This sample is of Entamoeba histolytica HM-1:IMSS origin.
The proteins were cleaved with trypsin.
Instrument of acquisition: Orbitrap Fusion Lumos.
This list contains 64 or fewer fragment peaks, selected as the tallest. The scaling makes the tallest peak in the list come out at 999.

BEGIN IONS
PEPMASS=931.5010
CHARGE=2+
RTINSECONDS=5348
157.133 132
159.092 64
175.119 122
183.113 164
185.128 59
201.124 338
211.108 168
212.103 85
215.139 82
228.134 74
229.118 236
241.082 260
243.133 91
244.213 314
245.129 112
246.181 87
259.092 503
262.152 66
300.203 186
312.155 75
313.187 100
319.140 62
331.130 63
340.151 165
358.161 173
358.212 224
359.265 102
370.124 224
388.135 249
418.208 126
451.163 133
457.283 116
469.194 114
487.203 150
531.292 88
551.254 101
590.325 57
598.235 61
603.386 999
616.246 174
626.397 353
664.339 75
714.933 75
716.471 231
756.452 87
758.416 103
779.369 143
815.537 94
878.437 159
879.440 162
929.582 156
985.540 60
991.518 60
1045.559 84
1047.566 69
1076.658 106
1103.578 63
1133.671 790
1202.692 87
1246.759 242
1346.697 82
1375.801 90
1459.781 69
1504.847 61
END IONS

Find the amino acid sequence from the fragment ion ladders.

Charge 2+ and m/z 931.5010 put the neutral mass of the precursor at 1860.987 Da.

y ions in order from the C-terminus, measured from water plus a proton (19.018):
y2 246.181: +227.163 = possibly K + V
y3 359.265: +113.084 = L/I
y5 603.386: +244.121 = possibly F + P, or L/I + M
y6 716.471: +113.085 = L/I
y7 815.537: +99.066 = V
y8 929.582: +114.045 = N
y9 1076.658: +147.076 = F
y10 1133.671: +57.013 = G
y11 1246.759: +113.088 = L/I
y12 1375.801: +129.042 = E
y13 1504.847: +129.046 = E
MH+ - last y ion: 357.15 = a gap, not read here

b series, N-terminal end first, starting from the mass of a proton (1.007):
b2 229.118: +228.111 = possibly D + L/I, or E + V, or M + P
b3 358.161: +129.043 = E
b4 487.203: +129.042 = E
b5 616.246: +129.043 = E

Putting the steps together: [228.111 Da]EEELGFNVL[244.121 Da]L[227.163 Da]. This is not a full sequence. Each L may be isoleucine.

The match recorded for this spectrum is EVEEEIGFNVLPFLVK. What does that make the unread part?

The gap of 228.111 is EV, calculated 228.111.
The gap of 244.121 is PF, calculated 244.121.
The gap of 227.163 is VK, calculated 227.163.
Calculated mass 1860.987 Da; observed 1860.987 Da.

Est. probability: 99%
Annotated peaks: {"201.124": "a2", "211.108": "b2-H2O", "215.139": "EI-CO internal", "229.118": "b2", "241.082": "EE-H2O internal", "243.133": "EI internal", "245.129": "PF internal", "246.181": "y2", "259.092": "EE internal", "319.140": "GFN internal", "340.151": "b3-H2O", "358.161": "b3", "358.212": "LPF internal", "359.265": "y3", "370.124": "EEE-H2O internal", "388.135": "EEE internal", "418.208": "GFNV internal", "457.283": "VLPF internal", "469.194": "b4-H2O", "487.203": "b4", "598.235": "b5-H2O", "603.386": "y5", "616.246": "b5", "716.471": "y6", "815.537": "y7", "929.582": "y8", "1076.658": "y9", "1133.671": "y10", "1246.759": "y11", "1375.801": "y12", "1504.847": "y13"}